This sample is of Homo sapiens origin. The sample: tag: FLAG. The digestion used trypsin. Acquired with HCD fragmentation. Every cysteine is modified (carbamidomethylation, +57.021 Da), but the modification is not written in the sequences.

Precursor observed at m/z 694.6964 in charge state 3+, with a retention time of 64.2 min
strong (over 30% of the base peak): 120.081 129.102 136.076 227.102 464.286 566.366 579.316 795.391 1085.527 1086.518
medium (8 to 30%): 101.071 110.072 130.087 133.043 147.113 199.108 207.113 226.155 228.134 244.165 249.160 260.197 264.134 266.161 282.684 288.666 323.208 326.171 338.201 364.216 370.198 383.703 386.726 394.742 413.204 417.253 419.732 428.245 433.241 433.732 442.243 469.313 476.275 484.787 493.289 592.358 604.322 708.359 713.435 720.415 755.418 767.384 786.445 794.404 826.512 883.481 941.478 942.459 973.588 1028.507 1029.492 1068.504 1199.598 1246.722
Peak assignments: 147.113 -> y1 +K, 260.197 -> y2 +I, 464.286 -> y4 +GF, 579.316 -> y5 +N[Deamidated], 708.359 -> y6 +E, 795.391 -> y7 +S, 942.459 -> y8 +F, 1029.492 -> y9 +S, 1086.518 -> y10 +G, 1199.598 -> y11 +L, 266.161 -> b2 +HK, 493.289 -> b4 +NI, 592.358 -> b5 +V, 720.415 -> b6 +Q, 883.481 -> b7 +Y, 442.243 -> b7++, 129.102 -> y1-H2O, 130.087 -> y1-NH3, 1068.504 -> y10-H2O, 433.241 -> b7-H2O++, 433.732 -> b7-NH3++, 228.134 -> internal-NI, 101.071 -> imm. Q, 110.072 -> imm. H, 120.081 -> imm. F, 136.076 -> imm. Y
Best match: HKNIVQYLGSFSEN[Deamidated]GFIK (near certain)
Intensity explained: 52% | Protein's organism: Homo sapiens | Measured neutral mass: 2081.067 Da